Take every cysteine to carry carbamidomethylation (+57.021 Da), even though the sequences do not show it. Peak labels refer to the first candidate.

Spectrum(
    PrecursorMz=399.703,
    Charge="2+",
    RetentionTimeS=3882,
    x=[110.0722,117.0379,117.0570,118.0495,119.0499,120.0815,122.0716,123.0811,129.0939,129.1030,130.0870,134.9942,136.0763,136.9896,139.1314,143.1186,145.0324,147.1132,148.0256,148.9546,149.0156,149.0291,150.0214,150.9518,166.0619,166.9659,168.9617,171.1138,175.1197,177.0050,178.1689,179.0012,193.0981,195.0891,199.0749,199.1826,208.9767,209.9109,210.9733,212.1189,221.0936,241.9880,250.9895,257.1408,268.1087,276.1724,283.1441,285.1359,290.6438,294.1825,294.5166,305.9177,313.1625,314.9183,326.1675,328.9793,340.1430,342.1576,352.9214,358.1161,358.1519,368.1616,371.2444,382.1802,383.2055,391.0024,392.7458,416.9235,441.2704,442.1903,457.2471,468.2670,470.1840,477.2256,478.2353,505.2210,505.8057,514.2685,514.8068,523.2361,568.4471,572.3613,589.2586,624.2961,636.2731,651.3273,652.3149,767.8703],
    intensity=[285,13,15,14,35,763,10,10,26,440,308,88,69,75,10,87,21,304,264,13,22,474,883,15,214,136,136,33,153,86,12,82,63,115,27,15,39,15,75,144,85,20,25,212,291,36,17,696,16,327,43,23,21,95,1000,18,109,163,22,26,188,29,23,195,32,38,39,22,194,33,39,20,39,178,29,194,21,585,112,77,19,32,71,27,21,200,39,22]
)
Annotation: 326.1675 is y5 2+, 120.0815 is imm. F, 285.1359 is b2, 514.2685 is y4, 129.1030 is y1-H2O, 294.1825 is y2, 130.0870 is y1-NH3, 147.1132 is y1, 110.0722 is imm. H, 257.1408 is a2, 651.3273 is y5, 505.2210 is b4, 358.1519 is internal-HGY, 477.2256 is a4, 342.1576 is b3, 195.0891 is internal-HG, 221.0936 is internal-GY, 136.0763 is imm. Y, 193.0981 is internal-GY-CO, 457.2471 is y3, 276.1724 is y2-H2O, 368.1616 is internal-GYF
Call: FHGYFK - 0.98
Modified residues: none; Chemical formula: C41H51N9O8; Explained intensity: 55%; Cleavages seen: 5 of 5; Protein: Oxidized purine nucleoside triphosphate hydrolase (NUDT1, P36639); Observed mass: 797.391 Da; Order taken from the database: none

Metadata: Source species: Homo sapiens. Proteins were digested with trypsin. Which fragmentation method? HCD.